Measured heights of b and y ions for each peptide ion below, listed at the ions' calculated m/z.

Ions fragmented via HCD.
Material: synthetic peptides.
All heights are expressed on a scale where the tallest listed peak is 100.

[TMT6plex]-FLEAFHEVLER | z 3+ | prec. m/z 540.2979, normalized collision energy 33
175.119 26 y1
304.162 6 y2
377.239 8 b1
391.711 83 y6^2
417.246 19 y3
465.246 9 y7^2
487.768 33 b6^2
490.323 12 b2
500.764 10 y8^2
516.314 61 y4
552.290 48 b7^2
601.824 17 b8^2
619.365 48 b3
621.828 4 y10^2
645.357 100 y5
658.366 5 b9^2
690.402 78 b4
722.887 4 b10^2
782.416 38 y6
837.471 74 b5
929.484 5 y7
1000.521 3 y8
1129.564 2 y9

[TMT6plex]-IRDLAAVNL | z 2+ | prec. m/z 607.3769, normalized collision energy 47
132.102 18 y1
246.145 18 y2
343.254 26 b1
364.237 41 b4^2
399.755 100 b5^2
435.274 77 b6^2
484.808 15 b7^2
499.355 15 b2
541.830 6 b8^2
614.382 35 b3
727.466 21 b4
798.503 67 b5
869.541 58 b6
968.609 6 b7
1082.652 3 b8

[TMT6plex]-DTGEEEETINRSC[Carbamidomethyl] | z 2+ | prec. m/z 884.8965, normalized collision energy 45
179.048 35 y1
266.081 30 y2
345.197 100 b1
422.182 11 y3
446.245 22 b2
503.266 21 b3
536.225 10 y4
632.309 43 b4
649.309 7 y5
750.356 13 y6
752.360 2 b11^2
761.352 42 b5
879.399 7 y7
890.394 32 b6
1008.441 5 y8
1019.437 22 b7
1120.484 9 b8
1137.484 4 y9
1233.568 1 b9
1266.527 1 y10
1323.548 2 y11
1347.611 1 b10
1424.596 5 y12